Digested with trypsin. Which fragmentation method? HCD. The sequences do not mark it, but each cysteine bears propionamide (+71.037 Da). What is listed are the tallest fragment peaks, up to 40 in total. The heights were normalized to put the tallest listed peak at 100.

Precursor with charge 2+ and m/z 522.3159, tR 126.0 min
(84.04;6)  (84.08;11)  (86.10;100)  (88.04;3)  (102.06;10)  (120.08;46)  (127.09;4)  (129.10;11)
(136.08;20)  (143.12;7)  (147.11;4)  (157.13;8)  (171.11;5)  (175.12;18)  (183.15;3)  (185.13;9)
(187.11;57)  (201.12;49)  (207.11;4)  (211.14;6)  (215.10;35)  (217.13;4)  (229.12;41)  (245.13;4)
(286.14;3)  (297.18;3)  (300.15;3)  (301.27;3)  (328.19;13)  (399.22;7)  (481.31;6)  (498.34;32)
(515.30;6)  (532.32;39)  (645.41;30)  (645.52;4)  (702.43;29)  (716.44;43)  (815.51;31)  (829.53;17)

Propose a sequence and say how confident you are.
DVIAFPLLR [99%]

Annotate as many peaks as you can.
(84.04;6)[unknown]  (84.08;11)[unknown]  (86.10;100)[L/I immonium]  (88.04;3)[a1]  (102.06;10)[unknown]  (120.08;46)[F immonium]  (127.09;4)[unknown]  (129.10;11)[unknown]
(136.08;20)[unknown]  (143.12;7)[unknown]  (147.11;4)[unknown]  (157.13;8)[int IA-CO]  (171.11;5)[unknown]  (175.12;18)[y1]  (183.15;3)[int PL-CO]  (185.13;9)[int IA]
(187.11;57)[a2]  (201.12;49)[unknown]  (207.11;4)[unknown]  (211.14;6)[int PL]  (215.10;35)[b2]  (217.13;4)[int FP-CO]  (229.12;41)[unknown]  (245.13;4)[int FP]
(286.14;3)[unknown]  (297.18;3)[unknown]  (300.15;3)[unknown]  (301.27;3)[unknown]  (328.19;13)[b3]  (399.22;7)[b4]  (481.31;6)[y4-NH3]  (498.34;32)[y4]
(515.30;6)[unknown]  (532.32;39)[unknown]  (645.41;30)[y5]  (645.52;4)[unknown]  (702.43;29)[unknown]  (716.44;43)[y6]  (815.51;31)[unknown]  (829.53;17)[y7]